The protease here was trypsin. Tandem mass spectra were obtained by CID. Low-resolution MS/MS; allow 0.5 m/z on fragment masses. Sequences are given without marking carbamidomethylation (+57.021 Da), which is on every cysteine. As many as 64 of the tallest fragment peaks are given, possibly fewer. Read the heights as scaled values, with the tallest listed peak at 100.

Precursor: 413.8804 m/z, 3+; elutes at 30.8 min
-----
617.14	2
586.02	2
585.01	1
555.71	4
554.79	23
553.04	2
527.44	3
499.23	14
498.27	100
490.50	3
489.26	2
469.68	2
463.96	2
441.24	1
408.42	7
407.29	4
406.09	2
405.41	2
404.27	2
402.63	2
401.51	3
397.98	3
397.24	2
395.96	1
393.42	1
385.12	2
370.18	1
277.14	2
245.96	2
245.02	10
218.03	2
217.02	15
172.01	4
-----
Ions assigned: y10²⁺ = 469.68; y11²⁺ = 498.27; y12²⁺ = 554.79; b2 = 245.02; y3-H2O = 407.29; a2 = 217.02
Best candidate: MLGGGGVDGAIHR, probability 0.90
Molecular formula: C51H86N18O16S
Calculated monoisotopic mass: 1238.6190 Da
Precursor error: +0.3 ppm
Intensity explained: 68%
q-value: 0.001